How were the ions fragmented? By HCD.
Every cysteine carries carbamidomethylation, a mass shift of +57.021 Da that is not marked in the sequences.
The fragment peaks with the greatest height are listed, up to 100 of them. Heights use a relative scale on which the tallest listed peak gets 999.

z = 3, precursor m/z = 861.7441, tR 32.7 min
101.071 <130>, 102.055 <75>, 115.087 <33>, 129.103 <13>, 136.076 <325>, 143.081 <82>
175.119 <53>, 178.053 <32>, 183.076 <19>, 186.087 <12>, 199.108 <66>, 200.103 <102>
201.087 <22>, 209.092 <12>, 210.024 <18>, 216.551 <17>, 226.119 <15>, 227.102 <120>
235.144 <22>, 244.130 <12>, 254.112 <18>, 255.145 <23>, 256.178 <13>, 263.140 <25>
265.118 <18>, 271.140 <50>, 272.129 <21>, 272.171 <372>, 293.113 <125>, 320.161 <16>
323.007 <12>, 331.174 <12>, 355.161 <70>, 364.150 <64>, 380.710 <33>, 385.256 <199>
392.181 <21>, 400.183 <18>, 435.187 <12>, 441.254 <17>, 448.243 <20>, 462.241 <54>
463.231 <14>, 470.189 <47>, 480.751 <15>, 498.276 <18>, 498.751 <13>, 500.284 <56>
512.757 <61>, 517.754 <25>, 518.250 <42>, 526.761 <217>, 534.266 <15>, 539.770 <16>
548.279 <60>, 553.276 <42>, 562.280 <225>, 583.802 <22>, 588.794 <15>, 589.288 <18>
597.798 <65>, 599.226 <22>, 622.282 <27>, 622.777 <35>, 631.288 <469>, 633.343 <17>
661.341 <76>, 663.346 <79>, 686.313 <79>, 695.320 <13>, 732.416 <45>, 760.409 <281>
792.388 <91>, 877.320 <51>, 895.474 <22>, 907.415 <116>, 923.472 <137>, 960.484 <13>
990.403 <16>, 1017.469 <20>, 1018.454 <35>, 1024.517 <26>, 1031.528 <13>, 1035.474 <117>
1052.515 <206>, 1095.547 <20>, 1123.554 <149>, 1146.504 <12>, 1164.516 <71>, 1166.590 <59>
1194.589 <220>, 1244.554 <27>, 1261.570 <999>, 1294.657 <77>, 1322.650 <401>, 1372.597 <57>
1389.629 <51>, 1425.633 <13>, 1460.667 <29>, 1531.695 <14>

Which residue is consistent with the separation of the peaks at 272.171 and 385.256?
The distance between the peaks is 113.085, which fits the residue mass of leucine or isoleucine (L/I), 113.084.

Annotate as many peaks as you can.
1261.570 y10+
631.288 y10++
1322.650 b12+
272.171 y2+
136.076 imm. Y
760.409 b7+
562.280 b10++
1194.589 b11+
526.761 b9++
1052.515 b9+
385.256 y3+
1123.554 b10+
923.472 b8+
101.071 imm. Q
293.113 internal-YE
227.102 internal-PE
1035.474 y8+
907.415 y7+
200.103 internal-AQ
792.388 y6+
143.081 internal-AA
663.346 y5+
686.313 y11-H2O++
1294.657 a12+
661.341 b6+
102.055 imm. E
1164.516 y9+
355.161 internal-QPE
199.108 internal-PE-CO
597.798 b11++
364.150 internal-YEA
1166.590 a11+
1372.597 y11-NH3+
500.284 y4+
462.241 b8++
175.119 y1+
1389.629 y11+
271.140 internal-AAQ
470.189 internal-PEQD
732.416 a7+
553.276 b10-H2O++
1018.454 y8-NH3+
622.777 y10-NH3++
380.710 b7++
115.087 internal-AA-CO
1460.667 y12+
622.282 y10-H2O++
1024.517 a9+
263.140 internal-YV
517.754 b9-H2O++
255.145 y2-NH3+
235.144 internal-YV-CO
201.087 internal-EA
895.474 a8+
392.181 internal-VYE
1017.469 y8-H2O+
183.076 internal-EA-H2O
265.118 internal-YE-CO
400.183 internal-EAAQ
589.288 b11-NH3++
498.276 b5+
441.254 b4+
633.343 a6+
320.161 internal-GYV
588.794 b11-H2O++
226.119 internal-QP
1531.695 y13+
256.178 b2+
695.320 y11++
209.092 internal-PE-H2O
1146.504 y9-H2O+
435.187 internal-YEAA
186.087 internal-GQ
331.174 b6++

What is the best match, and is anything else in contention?
RVGQGYVYEAAQPEQDEYDIPR
Certainty: almost certain

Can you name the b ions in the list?
b2, b4, b5, b6, b7, b8, b9, b10, b11 and b12.